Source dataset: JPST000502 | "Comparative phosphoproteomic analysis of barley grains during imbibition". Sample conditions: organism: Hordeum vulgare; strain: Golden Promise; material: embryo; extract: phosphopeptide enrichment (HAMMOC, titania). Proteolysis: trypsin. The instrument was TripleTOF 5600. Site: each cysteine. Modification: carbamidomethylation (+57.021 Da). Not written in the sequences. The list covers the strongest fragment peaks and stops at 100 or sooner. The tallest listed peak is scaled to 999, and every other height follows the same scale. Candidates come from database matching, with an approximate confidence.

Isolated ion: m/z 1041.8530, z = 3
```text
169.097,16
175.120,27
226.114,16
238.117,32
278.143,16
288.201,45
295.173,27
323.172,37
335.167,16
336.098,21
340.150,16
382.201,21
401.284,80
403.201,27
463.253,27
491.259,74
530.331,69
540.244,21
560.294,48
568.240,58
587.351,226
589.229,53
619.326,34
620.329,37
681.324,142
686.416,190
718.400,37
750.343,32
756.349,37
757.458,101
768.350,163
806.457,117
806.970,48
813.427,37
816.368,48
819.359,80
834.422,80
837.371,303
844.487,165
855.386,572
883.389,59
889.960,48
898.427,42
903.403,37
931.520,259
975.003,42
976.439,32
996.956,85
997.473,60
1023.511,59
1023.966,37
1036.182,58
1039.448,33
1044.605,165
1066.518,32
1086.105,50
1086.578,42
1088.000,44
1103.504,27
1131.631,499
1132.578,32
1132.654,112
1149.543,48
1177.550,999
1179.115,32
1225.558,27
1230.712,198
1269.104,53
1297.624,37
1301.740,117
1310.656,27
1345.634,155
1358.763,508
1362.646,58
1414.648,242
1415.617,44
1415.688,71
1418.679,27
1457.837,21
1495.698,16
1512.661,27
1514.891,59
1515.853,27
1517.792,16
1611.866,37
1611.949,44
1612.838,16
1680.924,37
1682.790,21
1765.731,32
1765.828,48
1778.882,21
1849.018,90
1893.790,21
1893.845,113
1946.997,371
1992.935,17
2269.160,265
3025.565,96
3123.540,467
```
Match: (ac)-ATTDHLSSPPQPAS(ph)PGVGAVSLSSAVGELLR
Chance of being right: 0.99
Next best: none
Precursor error: +2.8 ppm; Share of listed intensity explained: 80%; Bond coverage: 23 of 30; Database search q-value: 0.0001; Order not fixed by the main ion series: A1-H5, P10-Q11, P12-A13, P15-G16
Peak assignments:
169.10 → int. PA
175.12 → y1
288.20 → y2
323.17 → int. PPQ
336.10 → int. PAS(ph)
401.28 → y3
491.26 → int. PPQPA
530.33 → y4
540.24 → a5
568.24 → b5
587.35 → y5
681.32 → b6
686.42 → y6
750.34 → b7-H2O
756.35 → b15-H3PO4++
757.46 → y7
768.35 → b7
806.46 → y17++
837.37 → b8-H2O
844.49 → y8
855.39 → b8
883.39 → b17++
889.96 → y18++
898.43 → b19-H3PO4++
903.40 → b18-NH3++
931.52 → y9
996.96 → b20++
1036.18 → p-NH3+++
1044.61 → y10
1086.11 → y23-H3PO4++
1086.58 → y22++
1088.00 → b22-H2O++
1131.63 → y11
1177.55 → b11
1230.71 → y12
1269.10 → b26++
1297.62 → b27++
1301.74 → y13
1345.63 → b13
1358.76 → y14
1414.65 → b14-H3PO4
1418.68 → b29++
1457.84 → y15
1512.66 → b14
1680.92 → y18-H3PO4
1778.88 → y18
1849.02 → y20-H3PO4
1893.85 → b19
1947.00 → y20
1992.94 → b20
2269.16 → y23
3123.54 → p